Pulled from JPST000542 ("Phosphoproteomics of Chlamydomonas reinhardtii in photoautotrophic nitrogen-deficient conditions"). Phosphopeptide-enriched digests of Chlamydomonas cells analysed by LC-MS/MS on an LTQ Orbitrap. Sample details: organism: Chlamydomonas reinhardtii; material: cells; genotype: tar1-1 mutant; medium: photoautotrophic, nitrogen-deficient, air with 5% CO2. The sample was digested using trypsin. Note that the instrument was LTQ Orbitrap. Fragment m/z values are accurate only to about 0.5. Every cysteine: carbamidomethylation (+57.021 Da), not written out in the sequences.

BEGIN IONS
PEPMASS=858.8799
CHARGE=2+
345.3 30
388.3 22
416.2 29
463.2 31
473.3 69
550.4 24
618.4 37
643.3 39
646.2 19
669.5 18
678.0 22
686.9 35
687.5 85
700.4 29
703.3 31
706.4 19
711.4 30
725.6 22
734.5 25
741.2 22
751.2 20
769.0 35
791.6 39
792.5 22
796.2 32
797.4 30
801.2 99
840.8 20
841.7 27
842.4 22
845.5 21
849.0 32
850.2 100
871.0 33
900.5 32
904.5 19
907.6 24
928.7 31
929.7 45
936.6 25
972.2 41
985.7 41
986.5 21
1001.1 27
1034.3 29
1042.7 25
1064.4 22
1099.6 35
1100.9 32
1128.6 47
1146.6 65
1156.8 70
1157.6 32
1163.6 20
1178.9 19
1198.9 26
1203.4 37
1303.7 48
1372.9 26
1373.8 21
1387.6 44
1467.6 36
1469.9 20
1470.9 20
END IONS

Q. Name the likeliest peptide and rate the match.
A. VM[+15.9949]S[+79.9663]FGGGGGGGGGGLGALGR 99%

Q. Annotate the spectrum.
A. y3 (345.3), y4 (416.2), b4-H3PO4 (463.2), y5 (473.3), y15++ (550.4), b5 (618.4), y7 (643.3), y18-H3PO4++ (686.9), y8 (700.4), p-H2O++ (850.2), y12 (928.7), y13 (985.7), y13 isotope (986.5), y14 (1042.7), y15 (1099.6), b15-H3PO4 (1146.6), y16 (1156.8), y16 isotope (1157.6), y17 (1303.7), y18-H3PO4 (1372.9), y18-H3PO4 isotope (1373.8), b18-H3PO4 (1387.6), b18-H2O (1467.6)

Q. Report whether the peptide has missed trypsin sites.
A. None.

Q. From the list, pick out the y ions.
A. y3, y4, y5, y7, y8, y12, y13, y14, y15, y16 and y17.

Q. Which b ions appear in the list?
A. b5.